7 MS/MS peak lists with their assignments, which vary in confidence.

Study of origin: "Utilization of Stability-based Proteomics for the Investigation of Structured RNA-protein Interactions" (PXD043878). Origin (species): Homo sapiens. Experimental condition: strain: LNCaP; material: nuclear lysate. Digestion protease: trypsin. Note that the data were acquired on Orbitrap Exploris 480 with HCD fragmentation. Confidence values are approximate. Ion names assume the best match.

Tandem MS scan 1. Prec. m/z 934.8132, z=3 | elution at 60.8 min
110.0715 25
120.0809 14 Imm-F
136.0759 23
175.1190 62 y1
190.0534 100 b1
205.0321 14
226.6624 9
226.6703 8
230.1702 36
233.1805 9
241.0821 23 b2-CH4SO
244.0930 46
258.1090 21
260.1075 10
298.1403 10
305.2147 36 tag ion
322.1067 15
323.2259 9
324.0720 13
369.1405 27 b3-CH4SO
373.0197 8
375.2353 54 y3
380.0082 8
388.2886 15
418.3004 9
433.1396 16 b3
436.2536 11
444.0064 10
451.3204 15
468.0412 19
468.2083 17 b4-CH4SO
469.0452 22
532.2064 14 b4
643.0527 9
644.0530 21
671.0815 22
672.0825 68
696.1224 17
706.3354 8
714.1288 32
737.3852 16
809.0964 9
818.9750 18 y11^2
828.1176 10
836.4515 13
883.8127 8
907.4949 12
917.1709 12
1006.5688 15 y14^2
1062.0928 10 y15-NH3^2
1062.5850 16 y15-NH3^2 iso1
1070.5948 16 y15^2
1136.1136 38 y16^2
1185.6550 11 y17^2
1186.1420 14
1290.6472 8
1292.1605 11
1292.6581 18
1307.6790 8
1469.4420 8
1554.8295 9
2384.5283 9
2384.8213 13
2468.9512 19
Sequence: [Acetyl]-M[Oxidation]DQVMQFVEPSRQFVK[TMTpro]DSIR
Confidence: very likely, 90%
Other contenders: nothing close
Bonds covered: 8 of 19
Protein match: Protein transport protein Sec61 subunit gamma (SEC61G, P60059)

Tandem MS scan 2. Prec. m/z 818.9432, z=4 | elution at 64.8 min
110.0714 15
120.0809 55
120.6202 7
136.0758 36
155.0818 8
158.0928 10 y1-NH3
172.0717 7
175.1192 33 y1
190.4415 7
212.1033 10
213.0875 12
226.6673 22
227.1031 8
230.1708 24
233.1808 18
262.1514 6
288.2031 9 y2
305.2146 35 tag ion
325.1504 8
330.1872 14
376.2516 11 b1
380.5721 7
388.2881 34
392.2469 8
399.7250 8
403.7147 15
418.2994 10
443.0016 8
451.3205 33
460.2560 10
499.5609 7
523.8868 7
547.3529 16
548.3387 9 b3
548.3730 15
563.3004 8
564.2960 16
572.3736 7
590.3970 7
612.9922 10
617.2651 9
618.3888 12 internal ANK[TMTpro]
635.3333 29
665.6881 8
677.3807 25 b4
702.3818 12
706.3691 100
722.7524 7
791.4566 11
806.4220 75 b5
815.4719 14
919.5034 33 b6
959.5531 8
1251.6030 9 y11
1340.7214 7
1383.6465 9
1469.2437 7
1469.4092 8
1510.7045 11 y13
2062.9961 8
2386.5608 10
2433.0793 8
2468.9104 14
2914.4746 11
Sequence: [TMTpro]-AATEELLANK[TMTpro]IQMSSMESQNSLLR
Confidence: very likely, 90%
Other contenders: nothing close
Bonds covered: 9 of 23
Protein match: TATA element modulatory factor (TMF1, P82094)

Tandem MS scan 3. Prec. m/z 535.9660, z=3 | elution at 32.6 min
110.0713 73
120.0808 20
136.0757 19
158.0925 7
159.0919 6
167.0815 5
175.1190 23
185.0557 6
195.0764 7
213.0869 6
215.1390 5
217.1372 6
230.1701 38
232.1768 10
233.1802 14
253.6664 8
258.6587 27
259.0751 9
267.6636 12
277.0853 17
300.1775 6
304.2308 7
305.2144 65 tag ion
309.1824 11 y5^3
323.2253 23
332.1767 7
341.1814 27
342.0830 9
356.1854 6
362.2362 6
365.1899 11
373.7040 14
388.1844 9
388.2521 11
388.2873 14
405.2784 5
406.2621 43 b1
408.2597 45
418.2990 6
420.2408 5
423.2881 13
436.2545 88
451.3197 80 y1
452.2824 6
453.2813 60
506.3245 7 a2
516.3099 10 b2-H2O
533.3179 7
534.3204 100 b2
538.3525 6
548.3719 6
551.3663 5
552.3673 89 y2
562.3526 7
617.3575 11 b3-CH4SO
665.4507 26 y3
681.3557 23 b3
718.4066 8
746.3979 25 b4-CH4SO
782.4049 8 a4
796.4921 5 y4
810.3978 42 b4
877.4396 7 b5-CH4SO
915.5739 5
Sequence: [TMTpro]-TQM[Oxidation]EMLTK[TMTpro]
Confidence: near certain, 99%
Other contenders: nothing close
Bonds covered: 7 of 7
Protein match: DNA repair protein RAD50 (RAD50, Q92878)

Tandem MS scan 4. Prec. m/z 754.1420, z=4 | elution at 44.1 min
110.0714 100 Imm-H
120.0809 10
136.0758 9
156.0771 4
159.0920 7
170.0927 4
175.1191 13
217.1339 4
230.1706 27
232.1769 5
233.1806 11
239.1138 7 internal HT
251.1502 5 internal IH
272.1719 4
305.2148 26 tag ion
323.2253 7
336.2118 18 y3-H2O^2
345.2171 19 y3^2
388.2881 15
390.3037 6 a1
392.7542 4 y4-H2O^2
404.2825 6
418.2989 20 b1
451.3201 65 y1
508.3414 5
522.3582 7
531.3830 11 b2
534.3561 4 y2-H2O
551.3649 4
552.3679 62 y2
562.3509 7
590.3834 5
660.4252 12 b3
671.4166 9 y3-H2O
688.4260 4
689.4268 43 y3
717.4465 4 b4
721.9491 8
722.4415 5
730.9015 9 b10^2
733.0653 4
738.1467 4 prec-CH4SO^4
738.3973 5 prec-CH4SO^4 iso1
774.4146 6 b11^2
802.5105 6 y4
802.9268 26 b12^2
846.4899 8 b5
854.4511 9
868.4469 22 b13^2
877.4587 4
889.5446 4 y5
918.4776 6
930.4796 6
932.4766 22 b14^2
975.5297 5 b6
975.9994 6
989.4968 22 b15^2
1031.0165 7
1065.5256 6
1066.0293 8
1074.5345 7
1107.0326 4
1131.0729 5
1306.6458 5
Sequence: [TMTpro]-LLEGEESRLESGMQNM[Oxidation]SIHTK[TMTpro]
Confidence: near certain, 99%
Other contenders: nothing close
Bonds covered: 17 of 20
Protein match: Keratin, type II cytoskeletal 8 (KRT8, P05787)

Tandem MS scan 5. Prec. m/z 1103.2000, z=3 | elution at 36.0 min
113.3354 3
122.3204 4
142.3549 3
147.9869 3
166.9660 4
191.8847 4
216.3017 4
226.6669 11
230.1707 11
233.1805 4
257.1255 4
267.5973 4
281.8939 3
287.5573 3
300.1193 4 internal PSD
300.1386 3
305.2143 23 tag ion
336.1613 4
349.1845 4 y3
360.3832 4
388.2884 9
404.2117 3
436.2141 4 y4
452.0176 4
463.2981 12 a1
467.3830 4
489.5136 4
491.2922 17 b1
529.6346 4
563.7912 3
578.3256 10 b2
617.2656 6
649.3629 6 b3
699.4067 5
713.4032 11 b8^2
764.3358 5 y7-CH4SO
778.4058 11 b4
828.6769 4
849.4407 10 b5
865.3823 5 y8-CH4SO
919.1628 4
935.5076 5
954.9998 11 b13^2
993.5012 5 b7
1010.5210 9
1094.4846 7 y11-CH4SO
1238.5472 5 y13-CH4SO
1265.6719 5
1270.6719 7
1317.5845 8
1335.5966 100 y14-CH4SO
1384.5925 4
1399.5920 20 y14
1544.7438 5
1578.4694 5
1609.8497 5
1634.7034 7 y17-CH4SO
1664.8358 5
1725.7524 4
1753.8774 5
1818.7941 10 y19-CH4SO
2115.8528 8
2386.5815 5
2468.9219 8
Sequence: [TMTpro]-WSAEASGK[TMTpro]PSPSDPGSGTATM[Oxidation]MNSSSR
Confidence: toss-up, 55%
Other contenders: [TMTpro]-WSAEASGK[TMTpro]PSPSDPGSGTATMM[Oxidation]NSSSR [long shot, 35%]
Positional isomers that this scan does not fully resolve.
Protein match: Transport and Golgi organization protein 1 homolog (MIA3, Q5JRA6)

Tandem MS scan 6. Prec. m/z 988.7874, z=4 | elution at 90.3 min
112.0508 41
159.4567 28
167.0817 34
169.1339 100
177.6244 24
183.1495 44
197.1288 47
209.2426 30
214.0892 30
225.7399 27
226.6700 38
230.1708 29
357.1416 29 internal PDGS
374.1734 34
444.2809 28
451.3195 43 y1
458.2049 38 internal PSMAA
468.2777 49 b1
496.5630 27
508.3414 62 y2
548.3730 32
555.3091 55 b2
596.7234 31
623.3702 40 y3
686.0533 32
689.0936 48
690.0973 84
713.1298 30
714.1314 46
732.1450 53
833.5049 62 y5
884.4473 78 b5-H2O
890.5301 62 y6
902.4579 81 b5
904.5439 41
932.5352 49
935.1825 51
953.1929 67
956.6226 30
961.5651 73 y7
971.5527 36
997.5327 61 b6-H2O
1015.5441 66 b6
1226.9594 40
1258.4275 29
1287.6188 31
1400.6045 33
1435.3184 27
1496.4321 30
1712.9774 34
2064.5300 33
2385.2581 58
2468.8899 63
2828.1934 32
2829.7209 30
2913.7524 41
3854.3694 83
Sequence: [TMTpro]-YSPYSIPVPVPDGSSLLTTALPSMAAAAGPLDGK[TMTpro]
Confidence: very likely, 90%
Other contenders: nothing close
Bonds covered: 10 of 33
Protein match: T-box transcription factor TBX3 (TBX3, O15119)

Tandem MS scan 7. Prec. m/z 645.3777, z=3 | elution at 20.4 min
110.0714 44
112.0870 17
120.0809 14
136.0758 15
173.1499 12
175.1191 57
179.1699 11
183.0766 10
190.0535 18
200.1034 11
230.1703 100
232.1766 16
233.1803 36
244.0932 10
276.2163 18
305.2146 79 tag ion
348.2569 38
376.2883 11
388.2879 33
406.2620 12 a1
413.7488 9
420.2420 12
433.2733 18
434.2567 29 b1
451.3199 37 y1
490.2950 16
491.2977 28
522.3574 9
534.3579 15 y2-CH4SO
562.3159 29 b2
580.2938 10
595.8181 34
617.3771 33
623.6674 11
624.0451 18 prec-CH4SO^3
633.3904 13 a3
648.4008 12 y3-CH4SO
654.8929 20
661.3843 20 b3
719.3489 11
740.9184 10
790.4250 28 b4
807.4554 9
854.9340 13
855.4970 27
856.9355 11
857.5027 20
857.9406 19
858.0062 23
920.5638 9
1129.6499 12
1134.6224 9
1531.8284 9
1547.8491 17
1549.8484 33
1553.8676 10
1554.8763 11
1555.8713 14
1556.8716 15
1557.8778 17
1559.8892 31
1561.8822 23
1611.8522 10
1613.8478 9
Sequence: [TMTpro]-EQVEK[TMTpro]NM[Oxidation]K[TMTpro]
Confidence: very likely, 90%
Other contenders: nothing close
Bonds covered: 5 of 7
Protein match: Splicing factor, proline- and glutamine-rich (SFPQ, P23246)